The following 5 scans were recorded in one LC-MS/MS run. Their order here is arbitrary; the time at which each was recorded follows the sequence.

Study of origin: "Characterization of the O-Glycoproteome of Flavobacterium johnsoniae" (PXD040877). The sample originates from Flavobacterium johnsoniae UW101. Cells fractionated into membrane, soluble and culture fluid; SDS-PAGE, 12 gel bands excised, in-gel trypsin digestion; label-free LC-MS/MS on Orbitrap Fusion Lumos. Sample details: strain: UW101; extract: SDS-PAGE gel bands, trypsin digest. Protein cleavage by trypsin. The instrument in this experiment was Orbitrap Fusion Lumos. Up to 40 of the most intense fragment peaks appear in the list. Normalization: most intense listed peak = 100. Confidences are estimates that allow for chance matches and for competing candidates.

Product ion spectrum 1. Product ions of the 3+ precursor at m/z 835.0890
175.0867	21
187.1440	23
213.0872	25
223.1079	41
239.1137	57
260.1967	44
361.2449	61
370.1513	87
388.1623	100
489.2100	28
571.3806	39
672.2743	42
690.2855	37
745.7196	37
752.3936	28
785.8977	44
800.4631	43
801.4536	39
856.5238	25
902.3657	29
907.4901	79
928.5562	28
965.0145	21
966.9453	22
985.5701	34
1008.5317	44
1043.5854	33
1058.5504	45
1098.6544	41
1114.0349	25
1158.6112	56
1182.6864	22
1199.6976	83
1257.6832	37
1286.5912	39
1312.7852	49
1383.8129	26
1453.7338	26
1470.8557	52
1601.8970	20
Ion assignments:
  260.1967 y2
  361.2449 y3
  571.3806 y5
  856.5238 y7
  985.5701 y8
  1098.6544 y9
  1199.6976 y10
  1312.7852 y11
  1383.8129 y12
  1470.8557 y13
  1601.8970 y14
  801.4536 y14²⁺
  907.4901 y16²⁺
  1058.5504 y19²⁺
  388.1623 b3
  489.2100 b4
  690.2855 b6
  902.3657 b8
  966.9453 b17²⁺
  370.1513 b3-H2O
  672.2743 b6-H2O
  223.1079 a2
  213.0872 PD internal
  239.1137 HT internal
Putative peptide: SYHTSNPDMSALTLEREPITLK, probability 0.99
Retention time: 33.8 min

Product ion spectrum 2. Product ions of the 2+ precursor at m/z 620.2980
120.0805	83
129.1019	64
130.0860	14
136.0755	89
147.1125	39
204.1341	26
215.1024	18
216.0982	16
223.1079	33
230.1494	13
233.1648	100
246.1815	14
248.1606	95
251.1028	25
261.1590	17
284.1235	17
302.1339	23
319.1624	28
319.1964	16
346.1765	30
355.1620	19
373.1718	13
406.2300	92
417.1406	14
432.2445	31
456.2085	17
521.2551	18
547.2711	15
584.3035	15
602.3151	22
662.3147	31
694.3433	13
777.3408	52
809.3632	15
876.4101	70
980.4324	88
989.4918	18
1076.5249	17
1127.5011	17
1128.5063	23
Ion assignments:
  147.1125 y1
  246.1815 y2
  662.3147 y5
  777.3408 y6
  876.4101 y7
  989.4918 y8
  1076.5249 y9
  251.1028 b2
  129.1019 y1-H2O
  130.0860 y1-NH3
  346.1765 b3-H2O
  223.1079 a2
  417.1406 DWD internal
  136.0755 imm. Y
Putative peptide: YSIVDWDDVK, probability 0.99
Probably mixed in: LFGNDFDLDGK [z=2] - y2 204.1341, b2 261.1590, y3 319.1624, y4 432.2445, y5 547.2711, y6 694.3433, y7 809.3632, y9 980.4324, y10 1127.5011
Retention time: 37.8 min

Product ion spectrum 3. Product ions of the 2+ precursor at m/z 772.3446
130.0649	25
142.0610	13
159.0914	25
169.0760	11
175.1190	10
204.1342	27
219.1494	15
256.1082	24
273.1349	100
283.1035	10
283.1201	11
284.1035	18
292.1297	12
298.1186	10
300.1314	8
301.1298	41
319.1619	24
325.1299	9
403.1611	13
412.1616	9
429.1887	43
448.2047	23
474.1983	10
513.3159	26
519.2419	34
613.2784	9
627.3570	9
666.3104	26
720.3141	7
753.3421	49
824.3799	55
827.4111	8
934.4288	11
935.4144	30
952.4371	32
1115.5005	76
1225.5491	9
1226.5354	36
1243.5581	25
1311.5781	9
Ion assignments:
  204.1342 y2
  319.1619 y3
  448.2047 y4
  519.2419 y5
  666.3104 y6
  753.3421 y7
  824.3799 y8
  952.4371 y9
  1115.5005 y10
  1243.5581 y11
  301.1298 b2
  429.1887 b3
  720.3141 b5
  934.4288 y9-H2O
  935.4144 y9-NH3
  1226.5354 y11-NH3
  613.2784 y11-H2O²⁺
  283.1201 b2-H2O
  284.1035 b2-NH3
  412.1616 b3-NH3
  273.1349 a2
  292.1297 QY internal
  159.0914 imm. W
Putative peptide: NWQYQASFAEDGK, probability 0.99
Retention time: 31.6 min

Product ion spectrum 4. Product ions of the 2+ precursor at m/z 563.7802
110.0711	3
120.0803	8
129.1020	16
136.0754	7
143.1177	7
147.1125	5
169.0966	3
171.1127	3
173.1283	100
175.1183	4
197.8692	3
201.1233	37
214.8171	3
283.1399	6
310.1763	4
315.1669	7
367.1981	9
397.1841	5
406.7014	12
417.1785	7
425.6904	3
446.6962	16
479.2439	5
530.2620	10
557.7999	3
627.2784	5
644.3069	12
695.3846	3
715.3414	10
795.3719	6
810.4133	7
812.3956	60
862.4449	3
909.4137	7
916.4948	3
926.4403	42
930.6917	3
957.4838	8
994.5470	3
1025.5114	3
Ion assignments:
  147.1125 y1
  310.1763 y2
  367.1981 y3
  530.2620 y4
  644.3069 y5
  715.3414 y6
  812.3956 y7
  406.7014 y7²⁺
  926.4403 y8
  1025.5114 y9
  201.1233 b2
  315.1669 b3
  129.1020 y1-H2O
  627.2784 y5-NH3
  795.3719 y7-NH3
  909.4137 y8-NH3
  173.1283 a2
  169.0966 PA internal
  283.1399 NPA internal
  397.1841 NPAN internal
  136.0754 imm. Y
Putative peptide: TVNPANYGYK, probability 0.99
Retention time: 24.1 min

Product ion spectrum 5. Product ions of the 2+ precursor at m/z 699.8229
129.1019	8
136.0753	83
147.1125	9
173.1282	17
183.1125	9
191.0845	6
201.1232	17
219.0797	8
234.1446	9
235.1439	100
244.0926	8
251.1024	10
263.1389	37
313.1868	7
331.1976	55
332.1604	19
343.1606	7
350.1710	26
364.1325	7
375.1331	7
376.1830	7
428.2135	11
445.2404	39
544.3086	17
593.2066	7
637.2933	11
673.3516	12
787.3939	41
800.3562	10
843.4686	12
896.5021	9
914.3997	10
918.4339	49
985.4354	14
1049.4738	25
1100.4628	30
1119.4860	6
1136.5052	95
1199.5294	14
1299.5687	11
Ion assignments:
  147.1125 y1
  234.1446 y2
  331.1976 y3
  445.2404 y4
  544.3086 y5
  673.3516 y6
  787.3939 y7
  918.4339 y8
  1049.4738 y9
  1136.5052 y10
  1299.5687 y11
  263.1389 b2
  350.1710 b3
  129.1019 y1-H2O
  313.1868 y3-H2O
  428.2135 y4-NH3
  1119.4860 y10-NH3
  332.1604 b3-H2O
  235.1439 a2
  191.0845 SM-CO internal
  219.0797 SM internal
  244.0926 NE internal
  251.1024 YS internal
  343.1606 NEV internal
  375.1331 MNE internal
  136.0753 imm. Y
Putative peptide: VYSMMNEVNPSK, probability 0.99
Probably mixed in: VTVDANYNFNDK [z=2] - b2 201.1232, y3 376.1830, y5 637.2933, y6 800.3562, y7 914.3997, y8 985.4354, y9 1100.4628, y10 1199.5294
Retention time: 28.9 min